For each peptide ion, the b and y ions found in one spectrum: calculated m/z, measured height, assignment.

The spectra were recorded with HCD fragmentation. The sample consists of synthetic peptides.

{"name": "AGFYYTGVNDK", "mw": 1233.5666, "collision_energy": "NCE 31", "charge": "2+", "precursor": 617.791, "peak_list": {"129.066": [19, "b2"], "147.113": [169, "y1"], "262.140": [22, "y2"], "276.134": [76, "b3"], "376.183": [78, "y3"], "439.198": [16, "b4"], "475.251": [15, "y4"], "480.227": [3, "y8²⁺"], "532.273": [101, "y5"], "582.272": [6, "y10²⁺"], "633.320": [117, "y6"], "760.330": [1000, "b7"], "796.384": [136, "y7"], "859.398": [3, "b8"], "959.447": [50, "y8"], "973.441": [5, "b9"], "1163.537": [9, "y10"]}}

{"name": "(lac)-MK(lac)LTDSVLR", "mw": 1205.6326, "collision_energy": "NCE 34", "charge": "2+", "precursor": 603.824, "peak_list": {"175.119": [468, "y1"], "204.069": [71, "b1"], "288.203": [113, "y2"], "387.271": [36, "y3"], "404.185": [410, "b2"], "474.303": [331, "y4"], "502.293": [16, "y8²⁺"], "517.269": [27, "b3"], "589.330": [213, "y5"], "618.317": [15, "b4"], "690.378": [822, "y6"], "803.462": [1000, "y7"], "1003.578": [203, "y8"]}}

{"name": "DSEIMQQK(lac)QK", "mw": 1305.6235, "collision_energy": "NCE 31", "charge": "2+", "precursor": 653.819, "peak_list": {"147.113": [312, "y1"], "203.066": [356, "b2"], "275.171": [122, "y2"], "332.109": [898, "b3"], "431.726": [49, "y6²⁺"], "445.193": [250, "b4"], "475.287": [267, "y3"], "488.268": [63, "y7²⁺"], "552.790": [27, "y8²⁺"], "580.766": [6, "b9²⁺"], "603.346": [370, "y4"], "704.292": [13, "b6"], "731.405": [504, "y5"], "832.351": [7, "b7"], "862.445": [1000, "y6"], "975.529": [462, "y7"], "1032.467": [29, "b8"], "1104.572": [98, "y8"]}}

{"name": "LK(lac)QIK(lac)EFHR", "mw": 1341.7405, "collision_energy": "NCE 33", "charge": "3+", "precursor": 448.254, "peak_list": {"156.593": [45, "y2²⁺"], "175.119": [1000, "y1"], "230.127": [72, "y3²⁺"], "312.178": [385, "y2"], "314.207": [410, "b2"], "394.706": [122, "y5²⁺"], "442.266": [388, "b3"], "451.248": [49, "y6²⁺"], "459.246": [524, "y3"], "555.350": [99, "b4"], "588.289": [740, "y4"], "615.336": [49, "y8²⁺"], "788.405": [625, "y5"], "901.489": [362, "y6"], "1029.548": [64, "y7"]}}

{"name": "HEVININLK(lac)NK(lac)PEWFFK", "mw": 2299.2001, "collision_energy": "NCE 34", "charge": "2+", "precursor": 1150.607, "peak_list": {"147.113": [130, "y1"], "267.109": [1000, "b2"], "294.181": [250, "y2"], "366.177": [560, "b3"], "441.250": [169, "y3"], "479.261": [223, "b4"], "593.304": [237, "b5"], "627.329": [178, "y4"], "706.388": [134, "b6"], "756.372": [31, "y5"], "820.431": [126, "b7"], "853.424": [538, "y6"], "933.515": [106, "b8"], "1053.540": [65, "y7"], "1133.631": [56, "b9"], "1167.583": [70, "y8"], "1247.674": [69, "b10"], "1367.699": [81, "y9"], "1594.826": [69, "y11"]}}

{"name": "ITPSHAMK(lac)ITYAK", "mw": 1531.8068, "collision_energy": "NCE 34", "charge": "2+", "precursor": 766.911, "peak_list": {"147.113": [433, "y1"], "215.139": [316, "b2"], "218.150": [507, "y2"], "381.213": [332, "y3"], "469.742": [125, "b8²⁺"], "482.261": [389, "y4"], "567.802": [686, "y9²⁺"], "595.345": [168, "y5"], "607.320": [109, "b6"], "611.318": [250, "y10²⁺"], "659.845": [1000, "y11²⁺"], "710.369": [136, "y12²⁺"], "738.360": [60, "b7"], "795.461": [180, "y6"], "926.502": [442, "y7"], "938.476": [240, "b8"], "997.539": [761, "y8"], "1134.598": [365, "y9"], "1152.608": [60, "b10"], "1221.630": [179, "y10"], "1318.682": [418, "y11"]}}

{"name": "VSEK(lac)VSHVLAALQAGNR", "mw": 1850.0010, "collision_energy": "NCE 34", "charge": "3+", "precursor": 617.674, "peak_list": {"175.119": [471, "y1"], "187.108": [222, "b2"], "273.143": [20, "y5²⁺"], "289.162": [45, "y2"], "316.150": [15, "b3"], "329.685": [23, "y6²⁺"], "346.183": [381, "y3"], "417.220": [720, "y4"], "420.217": [227, "b7²⁺"], "469.751": [121, "b8²⁺"], "516.266": [119, "b4"], "526.293": [51, "b9²⁺"], "545.279": [883, "y5"], "561.811": [73, "b10²⁺"], "575.328": [111, "y11²⁺"], "597.330": [25, "b11²⁺"], "615.335": [47, "b5"], "618.844": [97, "y12²⁺"], "658.363": [558, "y6"], "668.378": [55, "y13²⁺"], "702.367": [19, "b6"], "729.400": [613, "y7"], "768.436": [237, "y14²⁺"], "800.437": [1000, "y8"], "832.958": [202, "y15²⁺"], "839.426": [427, "b7"], "876.474": [563, "y16²⁺"], "913.521": [969, "y9"], "938.494": [388, "b8"], "1012.590": [349, "y10"], "1051.578": [131, "b9"], "1122.615": [194, "b10"], "1149.649": [141, "y11"], "1193.652": [259, "b11"], "1236.681": [283, "y12"], "1306.737": [38, "b12"], "1335.749": [88, "y13"]}}

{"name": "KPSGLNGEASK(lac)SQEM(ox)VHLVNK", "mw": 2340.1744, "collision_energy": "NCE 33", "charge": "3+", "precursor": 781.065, "peak_list": {"147.113": [890, "y1"], "157.097": [48, "b3²⁺"], "226.155": [328, "b2"], "242.150": [281, "b5²⁺"], "261.156": [1000, "y2"], "299.171": [53, "b6²⁺"], "305.687": [61, "y5²⁺"], "313.187": [93, "b3"], "360.224": [527, "y3"], "428.739": [70, "y7²⁺"], "473.308": [386, "y4"], "483.293": [144, "b5"], "557.290": [61, "y9²⁺"], "597.336": [157, "b6"], "600.806": [181, "y10²⁺"], "610.367": [740, "y5"], "614.812": [84, "b12²⁺"], "654.357": [114, "b7"], "709.436": [225, "y6"], "744.380": [107, "y12²⁺"], "783.400": [579, "b8"], "854.437": [744, "b9"], "856.471": [231, "y7"], "934.944": [343, "b17²⁺"], "941.469": [692, "b10"], "985.514": [396, "y8"], "991.486": [292, "b18²⁺"], "1058.521": [154, "y19²⁺"], "1098.042": [155, "b20²⁺"], "1107.047": [192, "y20²⁺"], "1113.572": [197, "y9"], "1141.585": [399, "b11"], "1200.604": [649, "y10"], "1228.617": [290, "b12"], "1400.720": [112, "y11"]}}

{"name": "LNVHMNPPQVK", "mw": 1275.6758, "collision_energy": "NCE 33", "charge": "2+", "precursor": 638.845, "peak_list": {"147.113": [303, "y1"], "228.134": [513, "b2"], "246.181": [199, "y2"], "327.203": [78, "b3"], "355.176": [32, "b6²⁺"], "374.240": [44, "y3"], "403.703": [79, "b7²⁺"], "452.229": [60, "b8²⁺"], "464.262": [260, "b4"], "471.293": [214, "y4"], "475.747": [441, "y8²⁺"], "516.258": [41, "b9²⁺"], "525.282": [130, "y9²⁺"], "565.792": [15, "b10²⁺"], "568.345": [1000, "y5"], "582.303": [88, "y10²⁺"], "595.302": [184, "b5"], "682.388": [293, "y6"], "709.345": [512, "b6"], "806.398": [101, "b7"], "813.429": [418, "y7"], "903.451": [30, "b8"], "950.488": [292, "y8"], "1031.509": [123, "b9"], "1049.556": [70, "y9"], "1130.578": [41, "b10"], "1163.599": [18, "y10"]}}

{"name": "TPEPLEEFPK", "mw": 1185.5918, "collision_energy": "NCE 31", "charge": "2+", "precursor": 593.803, "peak_list": {"147.113": [1000, "y1"], "199.108": [348, "b2"], "244.166": [176, "y2"], "328.150": [108, "b3"], "391.234": [18, "y3"], "425.203": [12, "b4"], "430.232": [243, "y7²⁺"], "520.277": [84, "y4"], "543.279": [138, "y9²⁺"], "649.319": [21, "y5"], "667.330": [7, "b6"], "762.403": [76, "y6"], "796.372": [82, "b7"], "859.456": [599, "y7"], "988.499": [118, "y8"], "1085.551": [12, "y9"]}}

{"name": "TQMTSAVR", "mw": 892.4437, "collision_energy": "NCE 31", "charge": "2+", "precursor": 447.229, "peak_list": {"175.119": [299, "y1"], "230.114": [568, "b2"], "267.156": [17, "y5²⁺"], "274.187": [31, "y2"], "345.224": [73, "y3"], "361.154": [42, "b3"], "432.257": [207, "y4"], "462.202": [3, "b4"], "533.304": [383, "y5"], "549.234": [4, "b5"], "664.345": [1000, "y6"], "719.339": [2, "b7"], "792.403": [78, "y7"]}}

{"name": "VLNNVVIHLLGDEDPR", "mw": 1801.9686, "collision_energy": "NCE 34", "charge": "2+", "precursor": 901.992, "peak_list": {"175.119": [205, "y1"], "213.160": [39, "b2"], "272.172": [1000, "y2"], "327.203": [26, "b3"], "441.246": [51, "b4"], "516.241": [15, "y4"], "540.314": [88, "b5"], "639.382": [36, "b6"], "688.290": [40, "y6"], "752.466": [19, "b7"], "801.374": [36, "y7"], "889.525": [69, "b8"], "914.458": [37, "y8"], "1002.609": [45, "b9"], "1051.517": [83, "y9"], "1115.693": [31, "b10"], "1164.601": [106, "y10"], "1263.669": [88, "y11"], "1287.742": [27, "b12"], "1531.812": [101, "b14"]}}

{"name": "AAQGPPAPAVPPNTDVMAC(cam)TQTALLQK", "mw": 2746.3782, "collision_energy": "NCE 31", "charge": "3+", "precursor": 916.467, "peak_list": {"147.113": [432, "y1"], "275.171": [295, "y2"], "328.162": [303, "b4"], "388.255": [374, "y3"], "401.245": [106, "y7²⁺"], "501.340": [304, "y4"], "522.267": [189, "b6"], "531.784": [21, "y9²⁺"], "572.377": [185, "y5"], "593.304": [336, "b7"], "673.424": [338, "y6"], "761.394": [75, "b9"], "801.483": [21, "y7"], "860.462": [1000, "b10"], "902.531": [197, "y8"], "944.469": [592, "y17²⁺"], "957.515": [35, "b11"], "1113.567": [71, "y21²⁺"], "1133.598": [192, "y10"], "1168.611": [59, "b13"], "1264.639": [208, "y11"], "1269.659": [46, "b14"], "1478.734": [34, "y13"], "1614.794": [68, "b17"]}}